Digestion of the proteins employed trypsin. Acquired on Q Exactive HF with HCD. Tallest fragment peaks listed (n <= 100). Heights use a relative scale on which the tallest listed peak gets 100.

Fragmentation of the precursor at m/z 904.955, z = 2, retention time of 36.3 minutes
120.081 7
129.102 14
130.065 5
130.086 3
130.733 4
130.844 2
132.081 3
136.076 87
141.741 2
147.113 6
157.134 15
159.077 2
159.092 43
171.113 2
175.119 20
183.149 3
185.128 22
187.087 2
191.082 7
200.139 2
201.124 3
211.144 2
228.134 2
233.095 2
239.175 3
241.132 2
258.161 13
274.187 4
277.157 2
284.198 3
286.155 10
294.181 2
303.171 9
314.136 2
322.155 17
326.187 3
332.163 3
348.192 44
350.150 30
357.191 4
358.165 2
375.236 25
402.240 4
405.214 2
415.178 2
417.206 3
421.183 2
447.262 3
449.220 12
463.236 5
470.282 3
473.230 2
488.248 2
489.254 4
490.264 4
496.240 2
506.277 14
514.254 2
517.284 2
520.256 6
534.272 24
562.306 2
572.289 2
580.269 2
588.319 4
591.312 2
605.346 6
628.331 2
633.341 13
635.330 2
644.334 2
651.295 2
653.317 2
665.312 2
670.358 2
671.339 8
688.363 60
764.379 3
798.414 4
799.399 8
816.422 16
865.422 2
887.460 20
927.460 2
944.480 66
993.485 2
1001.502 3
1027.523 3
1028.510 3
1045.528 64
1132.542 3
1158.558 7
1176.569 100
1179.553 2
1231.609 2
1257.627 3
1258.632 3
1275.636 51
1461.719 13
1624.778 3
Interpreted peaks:
y11	1176.569
Y immonium	136.076
y9	944.480
y10	1045.528
y6	688.363
y12	1275.636
b3	348.192
W immonium	159.092
internal YW	350.150
y3	375.236
b4	534.272
b2	185.128
y8	887.460
y1	175.119
internal YW-CO	322.155
y7	816.422
a2	157.134
a4	506.277
y13	1461.719
internal WV-CO	258.161
b5	633.341
internal YWV	449.220
internal WV	286.155
y6-NH3	671.339
y7-NH3	799.399
y11-H2O	1158.558
a5	605.346
internal LYW	463.236
y4	490.264
y7-H2O	798.414
y2	274.187
b6	764.379
y12-H2O 13C	1258.632
y12-H2O	1257.627
internal VMT	332.163
y10-NH3	1028.510
internal TV	201.124
y10-H2O	1027.523
y14	1624.778
y5	591.312
y9-NH3	927.460
internal MT	233.095
internal LYWV	562.306
internal PTD	314.136
internal PTDTV	514.254
internal TG	159.077
y6-H2O	670.358
y11-NH3++	580.269
b7	865.422
internal LY	277.157
b9	993.485
Match: ALYWVMTGAQPTDTVR (confident)
PTMs: none; Chemical formula: C81H125N21O24S; Calculated mass: 1807.8927 Da; Matched intensity: 85%; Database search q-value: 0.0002; Order not shown by the fragments: A1-L2